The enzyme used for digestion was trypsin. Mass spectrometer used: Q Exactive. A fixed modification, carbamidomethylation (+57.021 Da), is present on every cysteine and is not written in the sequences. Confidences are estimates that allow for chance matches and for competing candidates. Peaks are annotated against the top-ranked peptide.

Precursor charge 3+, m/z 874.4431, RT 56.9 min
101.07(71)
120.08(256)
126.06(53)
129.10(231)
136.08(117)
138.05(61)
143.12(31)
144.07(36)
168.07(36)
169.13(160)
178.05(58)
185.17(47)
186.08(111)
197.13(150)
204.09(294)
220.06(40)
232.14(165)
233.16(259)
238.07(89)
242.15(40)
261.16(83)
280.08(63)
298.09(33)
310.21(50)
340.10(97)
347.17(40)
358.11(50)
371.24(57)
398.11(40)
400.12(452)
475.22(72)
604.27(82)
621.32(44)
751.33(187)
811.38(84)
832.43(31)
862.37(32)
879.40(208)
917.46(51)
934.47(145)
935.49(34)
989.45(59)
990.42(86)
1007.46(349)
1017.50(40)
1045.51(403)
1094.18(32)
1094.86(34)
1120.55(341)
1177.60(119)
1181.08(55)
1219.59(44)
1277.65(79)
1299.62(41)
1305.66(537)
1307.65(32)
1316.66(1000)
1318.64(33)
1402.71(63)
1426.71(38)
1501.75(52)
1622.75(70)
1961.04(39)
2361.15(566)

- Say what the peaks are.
  imm(Q) (101.07), imm(F) (120.08), imm(Y) (136.08), internal PV-CO (169.13), internal PV (197.13), y2 (232.14), a2 (233.16), internal IQ (242.15), b2 (261.16), internal PVI (310.21), y3 (347.17), y4 (475.22), y5 (604.27), y6 (751.33), y7-NH3 (862.37), y7 (879.40), y8-H2O (989.45), y8-NH3 (990.42), y8 (1007.46), y9 (1120.55), b10 (1177.60), y20 2+ (1181.08), y10 (1219.59), y11-NH3 (1299.62), b11 (1305.66), y11 (1316.66), b12 (1402.71), y12-H2O (1426.71), y13 (1501.75), y20 (2361.15)

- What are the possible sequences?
  FLPYRDTNLGQPVIQQFEQDGR [very strong]

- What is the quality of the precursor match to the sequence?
  Using the theoretical m/z of 874.4417, one obtains an error of +1.6 ppm.